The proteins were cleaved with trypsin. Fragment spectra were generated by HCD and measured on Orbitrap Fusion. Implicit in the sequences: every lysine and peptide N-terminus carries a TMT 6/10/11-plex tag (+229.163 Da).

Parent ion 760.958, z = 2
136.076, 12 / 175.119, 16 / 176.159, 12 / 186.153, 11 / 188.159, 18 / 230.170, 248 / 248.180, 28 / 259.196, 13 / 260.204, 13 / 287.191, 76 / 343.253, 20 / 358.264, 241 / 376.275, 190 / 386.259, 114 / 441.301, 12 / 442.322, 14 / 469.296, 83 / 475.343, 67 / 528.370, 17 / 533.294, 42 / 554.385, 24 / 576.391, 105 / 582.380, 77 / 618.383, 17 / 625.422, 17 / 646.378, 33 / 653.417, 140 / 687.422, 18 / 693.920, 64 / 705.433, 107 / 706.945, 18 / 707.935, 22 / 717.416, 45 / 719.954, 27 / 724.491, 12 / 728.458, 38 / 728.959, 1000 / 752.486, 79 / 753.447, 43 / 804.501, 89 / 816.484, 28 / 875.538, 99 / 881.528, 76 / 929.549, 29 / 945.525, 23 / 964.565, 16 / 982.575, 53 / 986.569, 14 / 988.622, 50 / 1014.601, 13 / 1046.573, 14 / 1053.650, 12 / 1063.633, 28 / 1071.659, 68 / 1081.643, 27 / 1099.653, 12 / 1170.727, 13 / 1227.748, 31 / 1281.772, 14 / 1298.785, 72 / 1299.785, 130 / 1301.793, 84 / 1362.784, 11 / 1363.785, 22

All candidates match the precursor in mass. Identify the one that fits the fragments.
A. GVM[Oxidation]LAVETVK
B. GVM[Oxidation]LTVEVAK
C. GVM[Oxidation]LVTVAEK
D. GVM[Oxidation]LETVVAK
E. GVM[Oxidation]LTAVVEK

GVM[Oxidation]LAVETVK, option A.

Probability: 0.99
Matched peaks: 230.170 cleaved tag; 259.196 a1; 287.191 b1; 358.264 a2; 376.275 y1; 386.259 b2; 469.296 b3-CH4SO; 475.343 y2; 533.294 b3; 576.391 y3; 582.380 b4-CH4SO; 618.383 a4; 646.378 b4; 653.417 b5-CH4SO; 687.422 y4-H2O; 705.433 y4; 717.416 b5; 728.959 precursor-CH4SO++; 752.486 b6-CH4SO; 804.501 y5; 816.484 b6; 875.538 y6; 881.528 b7-CH4SO; 945.525 b7; 982.575 b8-CH4SO; 988.622 y7; 1046.573 b8; 1071.659 y8-CH4SO; 1081.643 b9-CH4SO; 1170.727 y9-CH4SO